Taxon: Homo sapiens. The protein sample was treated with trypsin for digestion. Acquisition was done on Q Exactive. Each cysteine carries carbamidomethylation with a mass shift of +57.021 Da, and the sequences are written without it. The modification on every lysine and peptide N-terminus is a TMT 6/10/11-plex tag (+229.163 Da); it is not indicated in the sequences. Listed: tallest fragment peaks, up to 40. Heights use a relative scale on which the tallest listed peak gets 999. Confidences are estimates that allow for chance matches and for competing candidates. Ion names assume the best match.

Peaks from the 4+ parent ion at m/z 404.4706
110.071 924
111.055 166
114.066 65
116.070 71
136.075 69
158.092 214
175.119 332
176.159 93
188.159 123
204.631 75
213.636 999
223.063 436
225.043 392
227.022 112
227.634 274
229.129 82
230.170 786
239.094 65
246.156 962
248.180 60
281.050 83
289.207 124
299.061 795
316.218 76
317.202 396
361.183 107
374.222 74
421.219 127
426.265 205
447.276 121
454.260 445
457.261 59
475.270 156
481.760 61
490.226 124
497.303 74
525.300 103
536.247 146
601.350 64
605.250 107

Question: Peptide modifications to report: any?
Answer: Yes, this peptide has deamidation on N6 and deamidation on N8.

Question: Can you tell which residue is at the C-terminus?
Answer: The residue is arginine (R).

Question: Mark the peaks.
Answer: 175.119 (y1+) | 246.156 (y2+) | 361.183 (y3+) | 490.226 (y4+) | 605.250 (y5+) | 481.760 (y6++) | 317.202 (b1+) | 454.260 (b2+) | 227.634 (b2++) | 525.300 (b3+) | 158.092 (y1-NH3+) | 229.129 (y2-NH3+) | 289.207 (a1+) | 426.265 (a2+) | 497.303 (a3+) | 601.350 (internal-QKN(deam)) | 110.071 (immonium H) | 230.170 (cleaved tag)

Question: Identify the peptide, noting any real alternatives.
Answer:
1) SHAQKN(deam)EN(deam)AR [99%]

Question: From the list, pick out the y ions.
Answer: y1, y2, y3, y4, y5 and y6.